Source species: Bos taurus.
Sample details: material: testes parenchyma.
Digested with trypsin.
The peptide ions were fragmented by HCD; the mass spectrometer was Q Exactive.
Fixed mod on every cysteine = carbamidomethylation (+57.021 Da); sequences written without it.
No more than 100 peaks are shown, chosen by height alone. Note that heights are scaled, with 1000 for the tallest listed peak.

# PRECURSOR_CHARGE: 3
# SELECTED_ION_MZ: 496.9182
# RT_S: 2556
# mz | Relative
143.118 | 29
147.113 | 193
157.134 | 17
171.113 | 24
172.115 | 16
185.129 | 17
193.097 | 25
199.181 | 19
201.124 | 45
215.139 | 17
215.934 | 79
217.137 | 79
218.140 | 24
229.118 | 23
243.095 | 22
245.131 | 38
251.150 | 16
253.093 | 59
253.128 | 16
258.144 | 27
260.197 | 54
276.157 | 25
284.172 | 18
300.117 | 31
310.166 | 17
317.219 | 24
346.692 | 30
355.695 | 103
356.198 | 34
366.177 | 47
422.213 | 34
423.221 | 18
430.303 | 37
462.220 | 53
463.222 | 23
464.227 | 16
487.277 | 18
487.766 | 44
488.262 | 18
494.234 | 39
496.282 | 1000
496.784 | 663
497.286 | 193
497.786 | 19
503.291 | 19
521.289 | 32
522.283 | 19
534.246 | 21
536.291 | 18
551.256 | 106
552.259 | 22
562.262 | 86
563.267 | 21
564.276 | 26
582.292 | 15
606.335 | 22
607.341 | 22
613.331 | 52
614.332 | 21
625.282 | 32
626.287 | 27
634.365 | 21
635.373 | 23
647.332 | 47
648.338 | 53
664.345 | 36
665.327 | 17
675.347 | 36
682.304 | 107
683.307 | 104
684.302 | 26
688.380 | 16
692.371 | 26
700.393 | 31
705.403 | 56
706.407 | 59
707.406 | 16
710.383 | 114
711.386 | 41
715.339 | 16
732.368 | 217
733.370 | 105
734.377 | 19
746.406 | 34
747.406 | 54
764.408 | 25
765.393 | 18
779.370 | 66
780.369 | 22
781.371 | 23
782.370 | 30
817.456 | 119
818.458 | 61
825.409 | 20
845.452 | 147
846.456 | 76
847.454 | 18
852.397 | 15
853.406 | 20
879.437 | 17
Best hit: DHLQGLDPSELHK [confident, 99%]
Modified residues: none; Cleavages seen: 9 of 12; Species: Bos taurus; Neutral mass: 1487.733 Da
Annotated peaks:
147.113 y1
284.172 y2
613.331 y5
710.383 y6
355.695 y6++
825.409 y7
253.093 b2
366.177 b3
494.234 b4
551.256 b5
664.345 b6
779.370 b7
692.371 y6-H2O
346.692 y6-H2O++
300.117 int(DPS)
564.276 int(PSELH)
356.198 y6++ iso1
552.259 b5 iso1
614.332 y5 iso1
711.386 y6 iso1
780.369 b7 iso1
Another precursor seems to contribute: VNHAVLAVGYGEEK [z=3] - y2 276.157, b4 422.213, y4 462.220, y5 625.282, b6 634.365, y6 682.304, b7 705.403, y7 781.371